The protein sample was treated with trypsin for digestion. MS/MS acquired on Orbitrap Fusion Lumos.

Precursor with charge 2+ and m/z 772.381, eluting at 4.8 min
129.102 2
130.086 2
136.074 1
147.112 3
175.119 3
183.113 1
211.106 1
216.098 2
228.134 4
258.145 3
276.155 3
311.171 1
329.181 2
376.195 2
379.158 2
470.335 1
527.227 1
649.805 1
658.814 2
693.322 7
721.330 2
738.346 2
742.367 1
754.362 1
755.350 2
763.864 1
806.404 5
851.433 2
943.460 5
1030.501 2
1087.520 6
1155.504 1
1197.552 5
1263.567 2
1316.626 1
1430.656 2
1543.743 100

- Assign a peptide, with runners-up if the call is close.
    LNTQGSHLGSC[Carbamidomethyl]IEK | high, 99%

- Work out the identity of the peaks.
  m/z 1543.743: prec
m/z 693.322: y6
m/z 1087.520: y10
m/z 806.404: y7
m/z 943.460: y8
m/z 228.134: b2
m/z 276.155: y2
m/z 258.145: y2-H2O
m/z 147.112: y1
m/z 1430.656: y13
m/z 129.102: y1-H2O
m/z 658.814: y12++
m/z 130.086: y1-NH3
m/z 738.346: b7
m/z 1030.501: y9
m/z 329.181: b3
m/z 721.330: b7-NH3
m/z 851.433: b8
m/z 1316.626: y12
m/z 211.106: b2-NH3
m/z 763.864: prec-NH3++
m/z 649.805: y12-H2O++
m/z 311.171: b3-H2O

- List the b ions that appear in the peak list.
  b2, b3, b7 and b8.

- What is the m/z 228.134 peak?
  m/z 228.134 is b2: the first 2 residues (LN), charge 1+.

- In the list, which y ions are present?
  y1, y2, y6, y7, y8, y9, y10, y12 and y13.